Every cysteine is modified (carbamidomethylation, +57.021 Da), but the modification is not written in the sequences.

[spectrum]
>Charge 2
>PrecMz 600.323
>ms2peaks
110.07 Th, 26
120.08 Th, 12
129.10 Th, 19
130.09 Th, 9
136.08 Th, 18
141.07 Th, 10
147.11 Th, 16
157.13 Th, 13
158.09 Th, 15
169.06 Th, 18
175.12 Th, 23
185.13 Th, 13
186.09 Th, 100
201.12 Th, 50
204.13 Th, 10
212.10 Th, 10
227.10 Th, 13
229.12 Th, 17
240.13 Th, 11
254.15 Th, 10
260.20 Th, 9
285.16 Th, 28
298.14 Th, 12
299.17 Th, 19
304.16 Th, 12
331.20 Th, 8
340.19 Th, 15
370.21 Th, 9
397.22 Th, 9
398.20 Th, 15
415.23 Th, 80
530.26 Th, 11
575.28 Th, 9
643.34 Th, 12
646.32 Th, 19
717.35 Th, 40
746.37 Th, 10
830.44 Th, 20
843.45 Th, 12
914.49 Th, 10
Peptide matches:
  LANALAAAAEER: 0.99
Elemental formula: C50H86N16O18
Monoisotopic mass: 1198.6306 Da
Explained intensity: 28%
Measured neutral mass: 1198.631 Da
Order not shown by the fragments: L1-A2, A8-E10
Fragment annotation: 157.13 -> a2, 158.09 -> y1-NH3, 175.12 -> y1, 185.13 -> b2, 285.16 -> int. AAAA, 299.17 -> b3, 304.16 -> y2, 370.21 -> b4, 575.28 -> y5, 646.32 -> y6, 717.35 -> y7, 830.44 -> y8

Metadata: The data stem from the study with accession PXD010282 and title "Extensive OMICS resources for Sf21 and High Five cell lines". Species in the dataset: Spodoptera frugiperda and Trichoplusia ni. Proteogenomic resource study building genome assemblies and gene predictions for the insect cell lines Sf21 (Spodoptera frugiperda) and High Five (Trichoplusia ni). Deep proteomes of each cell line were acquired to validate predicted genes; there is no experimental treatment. Experimental condition: strain: Sf21; material: cells; extract: tryptic peptides, high pH reversed-phase prefractionated; method: MaxQuant Andromeda peak list, HCD FTMS. Peptides were generated by digestion with trypsin. The software merged each recognised isotope cluster into one peak at charge 1.